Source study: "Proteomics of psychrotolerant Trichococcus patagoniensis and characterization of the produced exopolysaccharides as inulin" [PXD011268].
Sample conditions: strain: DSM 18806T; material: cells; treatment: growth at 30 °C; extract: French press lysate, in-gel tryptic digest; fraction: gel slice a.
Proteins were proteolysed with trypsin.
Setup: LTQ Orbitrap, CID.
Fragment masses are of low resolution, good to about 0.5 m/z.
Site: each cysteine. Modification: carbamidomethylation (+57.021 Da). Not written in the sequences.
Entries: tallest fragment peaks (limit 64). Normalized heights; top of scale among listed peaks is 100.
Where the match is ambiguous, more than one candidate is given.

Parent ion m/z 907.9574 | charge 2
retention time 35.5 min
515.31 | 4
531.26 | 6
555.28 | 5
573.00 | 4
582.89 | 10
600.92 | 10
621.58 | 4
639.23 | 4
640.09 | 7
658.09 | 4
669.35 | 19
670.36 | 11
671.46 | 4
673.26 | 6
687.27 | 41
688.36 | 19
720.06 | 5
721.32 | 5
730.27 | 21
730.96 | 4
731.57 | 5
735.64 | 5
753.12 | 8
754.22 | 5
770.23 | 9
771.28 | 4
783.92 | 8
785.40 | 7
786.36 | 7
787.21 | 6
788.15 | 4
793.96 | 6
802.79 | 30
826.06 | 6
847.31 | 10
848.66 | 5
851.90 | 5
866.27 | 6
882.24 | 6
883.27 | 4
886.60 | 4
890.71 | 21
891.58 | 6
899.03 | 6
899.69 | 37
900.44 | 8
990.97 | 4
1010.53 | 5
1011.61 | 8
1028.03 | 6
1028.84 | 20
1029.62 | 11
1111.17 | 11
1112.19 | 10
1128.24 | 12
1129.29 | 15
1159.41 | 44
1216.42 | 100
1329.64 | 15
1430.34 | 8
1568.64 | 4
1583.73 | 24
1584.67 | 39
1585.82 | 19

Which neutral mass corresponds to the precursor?
Evaluating 2 × (m/z − 1.00728) gives 1813.900 Da.

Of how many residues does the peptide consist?
Number of residues: 16.

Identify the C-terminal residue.
That is arginine (R).

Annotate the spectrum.
- 687.27: y6
- 1028.84: y9 +ILD
- 730.27: y13 2+
- 900.44: b8
- 1583.73: b14
- 669.35: y6-H2O
- 1010.53: y9-H2O
- 1011.61: y9-NH3
- 770.23: b7-NH3
- 899.03: p-H2O 2+
- 688.36: y6 iso1
- 771.28: b7-NH3 iso1

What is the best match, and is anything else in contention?
INENSNDILDAIRDGR (99%)

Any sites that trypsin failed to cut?
Uncut after R13; total 1.

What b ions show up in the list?
b8 and b14.

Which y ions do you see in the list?
y6, y9 and y13.

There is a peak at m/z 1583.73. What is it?
m/z 1583.73 is identified as b14, representing the first 14 residues (INENSNDILDAIRD), charge 1+.